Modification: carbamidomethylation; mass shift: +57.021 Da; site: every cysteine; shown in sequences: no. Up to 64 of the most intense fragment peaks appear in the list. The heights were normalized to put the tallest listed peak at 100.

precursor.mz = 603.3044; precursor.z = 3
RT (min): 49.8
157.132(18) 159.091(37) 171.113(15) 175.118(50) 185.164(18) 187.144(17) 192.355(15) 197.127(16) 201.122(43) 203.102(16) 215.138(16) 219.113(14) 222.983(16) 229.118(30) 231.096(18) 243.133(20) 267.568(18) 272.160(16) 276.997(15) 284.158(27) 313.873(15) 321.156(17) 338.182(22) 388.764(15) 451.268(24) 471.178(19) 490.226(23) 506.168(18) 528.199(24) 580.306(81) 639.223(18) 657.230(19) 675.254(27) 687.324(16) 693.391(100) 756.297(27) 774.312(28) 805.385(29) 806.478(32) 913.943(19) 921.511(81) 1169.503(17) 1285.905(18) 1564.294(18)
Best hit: EEADTEVLDILELYR
Confidence: 99%
Close rivals: -
Monoisotopic mass: 1806.8887 Da
Precursor error: +1.5 ppm
Fragment ions:
157.132(18) [?] 159.091(37) [?] 171.113(15) [?] 175.118(50) [y1] 185.164(18) [?] 187.144(17) [?] 192.355(15) [?] 197.127(16) [?] 201.122(43) [int. EV-CO] 203.102(16) [?] 215.138(16) [int. LE-CO] 219.113(14) [?] 222.983(16) [?] 229.118(30) [int. EV] 231.096(18) [a2] 243.133(20) [int. LE] 267.568(18) [?] 272.160(16) [?] 276.997(15) [?] 284.158(27) [?] 313.873(15) [?] 321.156(17) [y2-NH3] 338.182(22) [y2] 388.764(15) [?] 451.268(24) [y3] 471.178(19) [?] 490.226(23) [?] 506.168(18) [?] 528.199(24) [b5-H2O] 580.306(81) [y4] 639.223(18) [?] 657.230(19) [b6-H2O] 675.254(27) [b6] 687.324(16) [?] 693.391(100) [y5] 756.297(27) [b7-H2O] 774.312(28) [b7] 805.385(29) [?] 806.478(32) [y6] 913.943(19) [?] 921.511(81) [y7] 1169.503(17) [?] 1285.905(18) [?] 1564.294(18) [?]

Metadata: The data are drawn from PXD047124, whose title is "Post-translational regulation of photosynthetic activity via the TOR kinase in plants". The sample derives from Nicotiana benthamiana. The sample: material: leaf; treatment: biotin labelling; time: 30 min; extract: streptavidin enrichment of biotinylated proteins. Proteins were proteolysed with trypsin. Instrument used: Q Exactive. Fragmentation used: HCD.